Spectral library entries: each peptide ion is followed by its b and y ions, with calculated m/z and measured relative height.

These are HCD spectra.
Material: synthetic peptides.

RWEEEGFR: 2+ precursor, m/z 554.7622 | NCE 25
175.119 589 y1
379.209 939 y3
472.230 370 b3
508.251 709 y4
601.273 779 b4
637.294 360 y5
730.315 999 b5
766.337 120 y6
787.337 340 b6
934.405 609 b7
952.416 789 y7

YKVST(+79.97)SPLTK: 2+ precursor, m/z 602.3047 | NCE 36
147.113 450 y1
248.160 509 y2
292.166 949 b2
361.245 100 y3
391.234 669 b3
458.297 999 y4
478.266 70 b4
520.773 230 y9^2+
545.329 519 y5
746.312 50 b6
813.375 110 y7
912.444 400 y8

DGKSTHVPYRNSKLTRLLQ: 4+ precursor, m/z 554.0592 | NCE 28
147.076 100 y1
260.160 10 y2
313.648 280 b6^2+
363.182 180 b7^2+
372.242 10 y6^2+
490.920 30 b13^3+
496.960 140 y12^3+
528.615 20 b14^3+
529.982 50 y13^3+
575.669 20 y14^3+
626.289 260 b6
630.393 50 y5
638.362 120 y16^3+
652.025 20 b17^3+
681.060 20 y17^3+
689.720 80 b18^3+
696.410 20 y11^2+
725.358 50 b7
735.876 30 b13^2+
743.477 40 y6
744.936 999 y12^2+
794.470 50 y13^2+

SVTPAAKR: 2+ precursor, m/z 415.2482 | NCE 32
175.119 210 y1
187.108 519 b2
223.148 20 y4^2+
271.674 549 y5^2+
288.155 100 b3
303.214 20 y2
322.198 220 y6^2+
374.251 80 y3
445.288 200 y4
542.341 999 y5
643.389 490 y6